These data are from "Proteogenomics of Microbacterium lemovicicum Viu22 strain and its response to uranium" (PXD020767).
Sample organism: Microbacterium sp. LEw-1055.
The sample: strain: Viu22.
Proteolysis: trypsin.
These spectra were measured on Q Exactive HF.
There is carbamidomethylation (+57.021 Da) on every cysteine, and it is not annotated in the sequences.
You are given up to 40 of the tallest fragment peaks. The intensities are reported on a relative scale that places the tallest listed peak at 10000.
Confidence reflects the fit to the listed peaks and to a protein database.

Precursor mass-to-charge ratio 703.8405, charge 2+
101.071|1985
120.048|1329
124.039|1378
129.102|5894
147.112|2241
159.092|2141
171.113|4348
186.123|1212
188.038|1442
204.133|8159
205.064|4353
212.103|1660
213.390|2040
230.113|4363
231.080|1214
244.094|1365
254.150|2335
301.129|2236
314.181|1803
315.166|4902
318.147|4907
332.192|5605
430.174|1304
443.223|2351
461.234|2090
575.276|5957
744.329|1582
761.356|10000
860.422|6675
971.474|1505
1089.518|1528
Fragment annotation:
* 761.356 = y6+
* 204.133 = y2+
* 860.422 = y7+
* 575.276 = y5+
* 129.102 = y1-H2O+
* 332.192 = y3+
* 318.147 = b3+
* 315.166 = y3-NH3+
* 230.113 = int(TQ)
* 205.064 = int(GM[+15.9949])
* 171.113 = b2+
* 443.223 = y4-H2O+
* 254.150 = b3-CH4SO+
* 147.112 = y1+
* 301.129 = int(WN)
* 159.092 = imm W
* 461.234 = y4+
* 101.071 = imm Q
* 314.181 = y3-H2O+
* 212.103 = int(TQ-H2O)
* 744.329 = y6-NH3+
* 244.094 = int(NE)
* 186.123 = y2-H2O+
Best match: LGM[+15.9949]TQVWNEQGK
Estimated confidence: very high, 99%
Also possible: nothing close
Modifications: oxidation on M3 | Theoretical neutral mass: 1405.6660 Da | Precursor mass error: +0.3 ppm | Cleavages seen: 9 of 11 | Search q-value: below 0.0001 | Observed mass: 1405.666 Da